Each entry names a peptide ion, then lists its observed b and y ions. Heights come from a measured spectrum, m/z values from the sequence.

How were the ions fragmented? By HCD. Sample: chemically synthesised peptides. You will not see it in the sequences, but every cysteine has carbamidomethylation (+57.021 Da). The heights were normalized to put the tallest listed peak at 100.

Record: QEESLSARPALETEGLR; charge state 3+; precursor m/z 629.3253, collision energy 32
175.119	10	y_1
258.108	7	b_2
345.224	11	y_3
387.151	2	b_3
474.267	4	y_4
493.269	4	y_9²⁺
571.320	7	y_10²⁺
575.315	14	y_5
606.838	20	y_11²⁺
650.354	100	y_12²⁺
704.357	8	y_6
706.896	45	y_13²⁺
750.412	64	y_14²⁺
814.934	67	y_15²⁺
817.441	5	y_7
879.455	16	y_16²⁺
888.479	2	y_8
901.437	1	b_8
985.531	16	y_9

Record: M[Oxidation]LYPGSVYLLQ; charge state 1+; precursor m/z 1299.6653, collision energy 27
260.160	6	y_2
261.127	14	b_2
424.190	42	b_3
536.308	4	y_4
578.264	4	b_5
635.376	2	y_5
665.296	7	b_6
764.365	30	b_7
876.483	100	y_8
927.428	25	b_8
1039.546	19	y_9
1040.512	34	b_9
1153.596	28	b_10

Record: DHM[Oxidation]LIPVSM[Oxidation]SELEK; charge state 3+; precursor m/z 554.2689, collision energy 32
147.113	7	y_1
200.568	1	b_3²⁺
253.093	17	b_2
276.155	5	y_2
313.652	7	b_5²⁺
362.178	12	b_6²⁺
376.678	2	y_6²⁺
389.239	10	y_3
400.129	46	b_3
420.194	5	y_7²⁺
513.213	100	b_4
518.255	29	y_9²⁺
605.314	22	y_5
626.297	85	b_5
723.349	2	b_6
752.349	10	y_6
822.418	4	b_7
839.382	62	y_7
938.450	10	y_8
1035.503	22	y_9

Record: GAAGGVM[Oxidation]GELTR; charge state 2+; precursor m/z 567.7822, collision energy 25
129.066	15	b_2
175.119	6	y_1
200.103	16	b_3
257.124	13	b_4
276.167	11	y_2
314.146	9	b_5
361.679	9	y_6²⁺
389.251	11	y_3
411.213	8	y_7²⁺
413.214	17	b_6
439.724	10	y_8²⁺
468.234	53	y_9²⁺
503.753	100	y_10²⁺
518.293	4	y_4
539.271	8	y_11²⁺
560.250	8	b_7
575.315	39	y_5
722.350	66	y_6
746.314	3	b_9
821.419	14	y_7
859.398	2	b_10
878.440	28	y_8
935.461	39	y_9
960.445	2	b_11
1006.499	10	y_10

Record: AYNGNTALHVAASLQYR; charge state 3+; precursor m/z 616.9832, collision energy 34
175.119	12	y_1
235.108	16	b_2
290.166	2	y_4²⁺
338.182	3	y_2
349.151	2	b_3
466.241	5	y_3
522.783	17	y_9²⁺
579.325	8	y_4
614.844	4	y_11²⁺
665.367	8	y_12²⁺
666.357	15	y_5
722.389	6	y_13²⁺
737.394	21	y_6
750.900	21	y_14²⁺
756.384	2	b_15²⁺
807.921	37	y_15²⁺
808.431	100	y_7
889.453	2	y_16²⁺
907.500	43	y_8
1044.558	42	y_9
1157.643	13	y_10
1228.680	6	y_11
1329.727	2	y_12

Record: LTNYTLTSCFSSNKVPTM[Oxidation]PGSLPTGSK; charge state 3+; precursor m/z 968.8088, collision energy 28
215.139	18	b_2
329.182	24	b_3
489.267	76	y_5
593.293	12	b_5
594.800	30	y_12²⁺
644.334	9	y_13²⁺
708.382	9	y_14²⁺
843.457	82	y_9
925.969	12	y_18²⁺
1005.985	21	y_19²⁺
1049.501	27	y_20²⁺
1091.540	9	y_11
1100.025	27	y_21²⁺
1108.522	9	b_20²⁺
1156.567	27	y_22²⁺
1188.593	100	y_12
1207.091	21	y_23²⁺
1208.580	15	b_22²⁺
1287.661	24	y_13
1288.622	21	y_24²⁺
1345.644	9	y_25²⁺
1716.826	9	b_15

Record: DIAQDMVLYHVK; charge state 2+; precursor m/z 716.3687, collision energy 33
147.113	14	y_1
229.118	100	b_2
246.181	17	y_2
300.155	26	b_3
383.240	56	y_3
428.214	6	b_4
445.252	1	y_7²⁺
543.241	9	b_5
546.303	48	y_4
566.795	6	y_9²⁺
602.313	19	y_10²⁺
659.388	54	y_5
674.281	6	b_6
758.456	34	y_6
773.350	4	b_7
886.434	2	b_8
889.496	36	y_7
1004.523	78	y_8
1132.582	25	y_9
1203.619	44	y_10
1285.625	1	b_11

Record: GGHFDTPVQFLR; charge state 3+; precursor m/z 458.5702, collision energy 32
175.119	28	y_1
252.109	11	b_3
288.203	12	y_2
308.130	4	b_6²⁺
356.656	33	b_7²⁺
380.229	5	y_6²⁺
399.178	5	b_4
435.271	40	y_3
514.204	14	b_5
563.330	100	y_4
615.252	45	b_6
662.398	18	y_5
712.305	3	b_7
759.451	5	y_6
811.373	5	b_8

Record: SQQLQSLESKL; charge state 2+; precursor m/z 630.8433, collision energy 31
132.102	2	y_1
216.098	100	b_2
260.197	18	y_2
344.156	55	b_3
347.229	34	y_3
457.241	21	b_4
459.269	2	y_8²⁺
476.271	22	y_4
523.298	3	y_9²⁺
585.299	5	b_5
587.327	2	y_10²⁺
589.356	13	y_5
672.331	2	b_6
676.388	39	y_6
785.415	2	b_7
804.446	35	y_7
917.530	39	y_8
1001.490	1	b_9
1045.589	42	y_9

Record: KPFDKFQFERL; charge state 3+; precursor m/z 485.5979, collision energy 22
226.155	2	b_2
382.211	1	b_6²⁺
420.224	2	y_6²⁺
446.240	1	b_7²⁺
484.272	2	y_7²⁺
488.250	2	b_4
541.785	2	y_8²⁺
564.314	6	y_4
615.319	12	y_9²⁺
616.345	3	b_5
663.846	100	y_10²⁺
692.373	3	y_5
839.441	2	y_6

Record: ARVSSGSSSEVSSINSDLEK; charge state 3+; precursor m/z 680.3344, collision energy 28
147.113	7	y_1
276.155	5	y_2
323.169	2	b_7²⁺
366.685	1	b_8²⁺
389.239	5	y_3
409.716	2	y_7²⁺
410.201	2	b_9²⁺
414.246	1	b_4
474.723	25	b_10²⁺
496.748	4	y_9²⁺
504.266	7	y_4
524.257	16	b_11²⁺
546.283	4	y_10²⁺
558.299	3	b_6
567.773	12	b_12²⁺
591.298	15	y_5
645.331	13	b_7
705.341	63	y_6
732.363	20	b_8
818.425	30	y_7
819.396	25	b_9
905.457	48	y_8
948.438	97	b_10
992.490	100	y_9
1047.506	18	b_11
1091.558	22	y_10
1134.539	4	b_12
1220.600	4	y_11
1221.571	6	b_13

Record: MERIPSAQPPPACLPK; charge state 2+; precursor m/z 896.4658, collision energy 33
147.113	16	y_1
244.166	91	y_2
357.250	11	y_3
417.191	8	b_3
457.232	6	b_8²⁺
505.758	10	b_9²⁺
517.280	6	y_4
530.276	9	b_4
554.284	11	b_10²⁺
602.811	4	b_11²⁺
685.370	7	y_6
718.345	10	b_13²⁺
774.887	8	b_14²⁺
782.423	14	y_7
785.397	9	b_7
879.476	51	y_8
913.456	100	b_8
1010.509	8	b_9
1262.656	8	y_12
1275.651	8	b_12
1435.682	18	b_13
1548.766	36	b_14

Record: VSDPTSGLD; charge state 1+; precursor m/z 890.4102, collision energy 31
187.108	4	b_2
247.129	8	y_2
302.135	18	b_3
304.150	3	y_3
391.182	16	y_4
399.187	6	b_4
492.230	6	y_5
500.235	11	b_5
587.267	12	b_6
589.283	100	y_6
644.289	25	b_7
704.310	10	y_7
757.373	23	b_8
791.342	1	y_8